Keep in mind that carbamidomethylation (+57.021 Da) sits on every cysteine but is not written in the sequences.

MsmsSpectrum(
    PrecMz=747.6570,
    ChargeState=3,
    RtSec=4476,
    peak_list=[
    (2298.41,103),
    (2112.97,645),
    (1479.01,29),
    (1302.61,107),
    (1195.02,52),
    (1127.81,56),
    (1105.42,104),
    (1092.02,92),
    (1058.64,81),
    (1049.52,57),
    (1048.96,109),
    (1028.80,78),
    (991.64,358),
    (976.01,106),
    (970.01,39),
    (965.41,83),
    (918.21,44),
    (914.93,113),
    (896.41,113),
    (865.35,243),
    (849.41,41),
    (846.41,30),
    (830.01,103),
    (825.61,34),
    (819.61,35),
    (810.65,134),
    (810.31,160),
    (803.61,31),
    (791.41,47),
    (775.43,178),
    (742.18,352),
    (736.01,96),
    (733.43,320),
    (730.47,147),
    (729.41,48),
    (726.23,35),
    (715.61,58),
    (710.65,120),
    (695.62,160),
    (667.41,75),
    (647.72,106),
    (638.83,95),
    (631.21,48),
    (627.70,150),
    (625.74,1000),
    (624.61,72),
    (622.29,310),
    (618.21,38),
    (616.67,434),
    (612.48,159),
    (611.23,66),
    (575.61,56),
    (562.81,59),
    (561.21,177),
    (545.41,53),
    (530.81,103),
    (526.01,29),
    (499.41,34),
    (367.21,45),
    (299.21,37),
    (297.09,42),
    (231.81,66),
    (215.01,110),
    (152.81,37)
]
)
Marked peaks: y5 622.29 | y8 +PMD 965.41 | y10++ +ER 625.74 | y12++ +TD 733.43 | y13++ +D 791.41 | y14++ +F 865.35 | y17++ +EVV 1028.80 | y18 +G 2112.97 | b7 775.43 | b9 +TD 991.64 | b11++ +ER 638.83 | b14++ +PMD 810.31 | b16++ +TN 918.21 | b16+++ 612.48 | y10-H2O++ 616.67 | b3-H2O 297.09 | y9++ or b10++ 561.21
Peptide: KGEVVFDTDERPMDTNMEK
P(correct): 0.99
Modified residues: none
Molecular formula: C93H149N25O35S2
Precursor error: -26.6 ppm
Matched intensity: 54%
Backbone bonds with an ion: 9 of 18
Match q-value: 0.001
Organism: Desulfonema magnum
Order taken from the database: E3-V5, T8-D9, E10-R11, P12-D14, T15-N16, M17-K19

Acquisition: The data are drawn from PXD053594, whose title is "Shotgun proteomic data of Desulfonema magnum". Material from Desulfonema magnum str. Montpellier was analysed. Experimental condition: material: cells; medium: 3-phenylpropanoate; extract: whole-cell lysate, in-solution tryptic digest (shotgun). Digestion of the proteins employed trypsin. Instrument for these spectra: Bruker Daltonics amaZon series. Expect fragment mass errors of up to 0.5 m/z.